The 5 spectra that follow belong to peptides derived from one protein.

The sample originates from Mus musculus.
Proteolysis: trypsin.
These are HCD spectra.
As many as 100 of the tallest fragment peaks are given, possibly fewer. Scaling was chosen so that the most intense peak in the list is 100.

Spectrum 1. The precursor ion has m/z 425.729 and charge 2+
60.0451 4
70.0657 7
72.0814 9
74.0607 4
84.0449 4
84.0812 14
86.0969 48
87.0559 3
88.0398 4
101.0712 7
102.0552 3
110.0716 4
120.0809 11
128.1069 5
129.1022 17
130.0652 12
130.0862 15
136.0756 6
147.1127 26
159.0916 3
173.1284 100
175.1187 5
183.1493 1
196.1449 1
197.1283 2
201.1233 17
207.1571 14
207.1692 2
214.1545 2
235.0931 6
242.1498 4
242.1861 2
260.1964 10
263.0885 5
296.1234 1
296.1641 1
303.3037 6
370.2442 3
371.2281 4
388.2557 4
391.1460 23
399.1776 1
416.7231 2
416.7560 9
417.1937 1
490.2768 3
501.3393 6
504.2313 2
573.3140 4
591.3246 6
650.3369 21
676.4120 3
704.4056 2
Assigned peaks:
| m/z | ion |
|---|---|
| 60.0451 | a(1) |
| 84.0449 | imm(Q-NH3) |
| 84.0812 | imm(K-NH3) |
| 86.0969 | imm(L/I) |
| 101.0712 | imm(Q) |
| 129.1022 | y(1)-H2O |
| 130.0862 | y(1)-NH3 |
| 147.1127 | y(1) |
| 173.1284 | a(2) |
| 201.1233 | b(2) |
| 214.1545 | IQ-CO internal |
| 235.0931 | LC(mmts)-CO internal |
| 242.1498 | IQ internal |
| 242.1861 | y(2)-H2O |
| 260.1964 | y(2) |
| 263.0885 | LC(mmts) internal |
| 370.2442 | y(3)-H2O |
| 371.2281 | y(3)-NH3 |
| 388.2557 | y(3) |
| 391.1460 | C(mmts)IQ internal |
| 416.7231 | prec-H2O++ |
| 501.3393 | y(4) |
| 504.2313 | LC(mmts)IQ internal |
| 650.3369 | y(5) |
Proposed peptide: SLC(mmts)IQIK (confident)

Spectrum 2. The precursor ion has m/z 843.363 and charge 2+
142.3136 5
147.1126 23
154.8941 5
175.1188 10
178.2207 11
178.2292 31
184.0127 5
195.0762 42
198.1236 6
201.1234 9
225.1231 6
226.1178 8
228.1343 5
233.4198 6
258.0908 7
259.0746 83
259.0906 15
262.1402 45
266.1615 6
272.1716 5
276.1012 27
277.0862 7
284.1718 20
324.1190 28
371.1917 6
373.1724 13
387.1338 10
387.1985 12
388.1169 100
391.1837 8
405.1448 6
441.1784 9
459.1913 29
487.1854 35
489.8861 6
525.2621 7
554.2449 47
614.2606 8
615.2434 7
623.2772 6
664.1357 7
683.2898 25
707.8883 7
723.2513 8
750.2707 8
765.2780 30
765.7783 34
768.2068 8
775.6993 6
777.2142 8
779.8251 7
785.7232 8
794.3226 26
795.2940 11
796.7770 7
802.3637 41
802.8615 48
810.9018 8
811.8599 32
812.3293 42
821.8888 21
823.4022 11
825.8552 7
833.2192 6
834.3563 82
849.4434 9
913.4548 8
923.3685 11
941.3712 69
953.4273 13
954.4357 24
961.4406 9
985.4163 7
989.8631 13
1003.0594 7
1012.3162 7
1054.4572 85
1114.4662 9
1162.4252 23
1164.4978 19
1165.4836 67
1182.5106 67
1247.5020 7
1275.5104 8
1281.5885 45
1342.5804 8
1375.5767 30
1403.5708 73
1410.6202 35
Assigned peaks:
| m/z | ion |
|---|---|
| 147.1126 | y(1) |
| 228.1343 | VQ internal |
| 258.0908 | b(2)-H2O |
| 259.0746 | b(2)-NH3 |
| 259.0906 | EE internal |
| 262.1402 | y(2) |
| 276.1012 | b(2) |
| 277.0862 | M(ox)E internal |
| 371.1917 | QLE internal |
| 373.1724 | y(3)-H2O |
| 387.1338 | b(3)-H2O |
| 388.1169 | b(3)-NH3 |
| 391.1837 | y(3) |
| 405.1448 | b(3) |
| 487.1854 | b(4)-NH3 |
| 554.2449 | y(4) |
| 614.2606 | b(5)-H2O |
| 615.2434 | b(5)-NH3 |
| 683.2898 | y(5) |
| 794.3226 | y(6)-H2O |
| 795.2940 | y(6)-NH3 |
| 812.3293 | y(6) |
| 834.3563 | prec-H2O++ |
| 923.3685 | y(7)-H2O |
| 941.3712 | y(7) |
| 985.4163 | b(8)-H2O |
| 1054.4572 | y(8) |
| 1114.4662 | b(9)-H2O |
| 1164.4978 | y(9)-H2O |
| 1165.4836 | y(9)-NH3 |
| 1182.5106 | y(9) |
| 1281.5885 | y(10) |
| 1410.6202 | y(11) |
Proposed peptide: QM(ox)EVQLEEEYEDK (confident)

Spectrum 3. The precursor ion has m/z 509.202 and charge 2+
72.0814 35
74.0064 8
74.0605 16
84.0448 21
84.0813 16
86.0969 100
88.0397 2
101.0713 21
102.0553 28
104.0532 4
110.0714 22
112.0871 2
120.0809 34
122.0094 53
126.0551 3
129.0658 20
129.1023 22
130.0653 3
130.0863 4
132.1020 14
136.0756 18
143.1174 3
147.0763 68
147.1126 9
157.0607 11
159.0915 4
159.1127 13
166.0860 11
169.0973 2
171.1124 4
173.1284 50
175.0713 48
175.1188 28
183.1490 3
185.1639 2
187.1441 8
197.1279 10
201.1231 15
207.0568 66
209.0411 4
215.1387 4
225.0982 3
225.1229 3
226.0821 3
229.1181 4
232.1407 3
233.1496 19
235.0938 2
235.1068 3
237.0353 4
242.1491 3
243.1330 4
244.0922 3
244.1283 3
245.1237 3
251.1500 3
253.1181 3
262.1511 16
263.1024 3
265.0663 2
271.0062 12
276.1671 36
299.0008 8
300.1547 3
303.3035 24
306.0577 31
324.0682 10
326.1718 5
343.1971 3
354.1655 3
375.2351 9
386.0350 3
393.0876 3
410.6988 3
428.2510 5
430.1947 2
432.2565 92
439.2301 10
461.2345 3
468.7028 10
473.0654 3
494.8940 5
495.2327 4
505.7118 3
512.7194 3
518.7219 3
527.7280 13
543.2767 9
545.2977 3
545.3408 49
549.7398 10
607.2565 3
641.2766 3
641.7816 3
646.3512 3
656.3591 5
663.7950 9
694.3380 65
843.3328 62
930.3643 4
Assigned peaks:
| m/z | ion |
|---|---|
| 86.0969 | imm(L/I) |
| 112.0871 | imm(R-NH3) |
| 143.1174 | LG-CO internal |
| 147.0763 | a(2) |
| 157.0607 | b(2)-H2O |
| 171.1124 | LG internal |
| 173.1284 | LS-CO internal |
| 175.0713 | b(2) |
| 175.1188 | y(1) |
| 201.1231 | LS internal |
| 209.0411 | SC(mmts)-CO internal |
| 237.0353 | SC(mmts) internal |
| 245.1237 | y(2)-NH3 |
| 262.1511 | y(2) |
| 271.0062 | C(mmts)C(mmts)-CO internal |
| 299.0008 | C(mmts)C(mmts) internal |
| 306.0577 | b(3)-H2O |
| 324.0682 | b(3) |
| 375.2351 | y(3) |
| 386.0350 | SC(mmts)C(mmts) internal |
| 432.2565 | y(4) |
| 473.0654 | b(4) |
| 545.3408 | y(5) |
| 694.3380 | y(6) |
| 843.3328 | y(7) |
| 930.3643 | y(8) |
Proposed peptide: SSC(mmts)C(mmts)LGLSR (confident)

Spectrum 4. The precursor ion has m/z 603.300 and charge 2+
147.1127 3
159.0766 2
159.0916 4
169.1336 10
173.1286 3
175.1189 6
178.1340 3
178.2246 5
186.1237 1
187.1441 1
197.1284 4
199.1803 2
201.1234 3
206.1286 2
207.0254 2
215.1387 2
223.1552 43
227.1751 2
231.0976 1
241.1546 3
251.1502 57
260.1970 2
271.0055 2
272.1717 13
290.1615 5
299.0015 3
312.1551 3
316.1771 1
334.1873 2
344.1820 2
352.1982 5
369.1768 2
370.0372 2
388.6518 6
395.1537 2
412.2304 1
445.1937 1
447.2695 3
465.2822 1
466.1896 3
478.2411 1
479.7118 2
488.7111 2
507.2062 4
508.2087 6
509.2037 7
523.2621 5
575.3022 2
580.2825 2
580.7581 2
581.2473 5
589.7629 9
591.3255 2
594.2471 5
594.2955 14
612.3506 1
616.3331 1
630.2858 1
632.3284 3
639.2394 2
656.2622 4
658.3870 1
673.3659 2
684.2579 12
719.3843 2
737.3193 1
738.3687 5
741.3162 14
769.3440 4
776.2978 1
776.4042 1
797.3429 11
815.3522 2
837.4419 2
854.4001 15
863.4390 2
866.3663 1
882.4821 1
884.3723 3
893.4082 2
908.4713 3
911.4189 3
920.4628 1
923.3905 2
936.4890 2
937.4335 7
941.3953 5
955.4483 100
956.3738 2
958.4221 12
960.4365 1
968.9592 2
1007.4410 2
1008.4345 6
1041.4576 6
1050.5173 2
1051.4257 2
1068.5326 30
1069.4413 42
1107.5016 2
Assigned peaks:
| m/z | ion |
|---|---|
| 175.1189 | y(1) |
| 187.1441 | LT-CO internal |
| 197.1284 | LT-H2O internal |
| 215.1387 | LT internal |
| 223.1552 | a(2) |
| 251.1502 | b(2) |
| 334.1873 | b(3)-H2O |
| 352.1982 | b(3) |
| 395.1537 | y(3) |
| 447.2695 | b(4)-H2O |
| 465.2822 | b(4) |
| 466.1896 | y(4) |
| 594.2471 | y(5) |
| 594.2955 | prec-H2O++ |
| 612.3506 | b(5) |
| 741.3162 | y(6) |
| 854.4001 | y(7) |
| 882.4821 | b(8) |
| 937.4335 | y(8)-H2O |
| 955.4483 | y(8) |
| 1050.5173 | y(9)-H2O |
| 1068.5326 | y(9) |
Proposed peptide: HLTLFQAAC(mmts)R (confident)

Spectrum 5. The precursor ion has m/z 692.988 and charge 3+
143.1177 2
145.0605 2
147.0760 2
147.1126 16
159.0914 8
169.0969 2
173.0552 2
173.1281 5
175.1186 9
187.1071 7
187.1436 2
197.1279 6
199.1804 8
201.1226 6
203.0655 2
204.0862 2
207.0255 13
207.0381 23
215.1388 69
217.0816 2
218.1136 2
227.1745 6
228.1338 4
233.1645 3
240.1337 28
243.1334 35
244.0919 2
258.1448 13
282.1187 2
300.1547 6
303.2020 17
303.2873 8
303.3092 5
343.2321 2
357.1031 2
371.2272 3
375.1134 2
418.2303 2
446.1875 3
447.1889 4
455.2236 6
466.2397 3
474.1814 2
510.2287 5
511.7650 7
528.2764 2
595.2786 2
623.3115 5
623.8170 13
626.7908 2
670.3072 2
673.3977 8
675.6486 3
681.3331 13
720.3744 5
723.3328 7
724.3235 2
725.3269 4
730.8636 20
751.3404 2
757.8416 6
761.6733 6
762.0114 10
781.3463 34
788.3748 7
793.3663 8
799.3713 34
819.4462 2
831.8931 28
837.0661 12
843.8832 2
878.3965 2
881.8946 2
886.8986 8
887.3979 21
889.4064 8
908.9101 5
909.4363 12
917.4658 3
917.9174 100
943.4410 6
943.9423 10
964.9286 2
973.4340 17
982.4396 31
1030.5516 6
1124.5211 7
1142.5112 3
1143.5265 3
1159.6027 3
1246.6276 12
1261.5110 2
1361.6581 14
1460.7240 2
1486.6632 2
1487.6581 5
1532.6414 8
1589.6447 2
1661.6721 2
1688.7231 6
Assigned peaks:
| m/z | ion |
|---|---|
| 147.1126 | y(1) |
| 173.0552 | GD internal |
| 203.0655 | DS internal |
| 215.1388 | a(2) |
| 217.0816 | SE internal |
| 243.1334 | b(2) |
| 300.1547 | b(3) |
| 303.2020 | y(3) |
| 375.1134 | GDSD internal |
| 418.2303 | y(4) |
| 623.8170 | y(11)++ |
| 673.3977 | y(6) |
| 681.3331 | y(12)++ |
| 730.8636 | y(13)++ |
| 788.3748 | y(14)++ |
| 831.8931 | y(15)++ |
| 889.4064 | y(16)++ |
| 908.9101 | y(17)-H2O++ |
| 917.4658 | y(8) |
| 917.9174 | y(17)++ |
| 973.4340 | y(18)-H2O++ |
| 982.4396 | y(18)++ |
| 1030.5516 | y(9) |
| 1159.6027 | y(10) |
| 1246.6276 | y(11) |
| 1361.6581 | y(12) |
| 1460.7240 | y(13) |
Proposed peptide: LEGDSDVDSELEDRVDGVK (confident)
Probably mixed in: GSIILDSGHLSTASSSDDLKGEEGSFR (4+), giving b(2) 145.0605, y(1) 175.1186, b(3) 258.1448, b(4) 371.2272, y(4) 466.2397, y(5) 595.2786, y(6) 724.3235, y(7) 781.3463, y(8) 909.4363

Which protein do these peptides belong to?
Unconventional myosin-XVIIIa (Myo18a, Q9JMH9).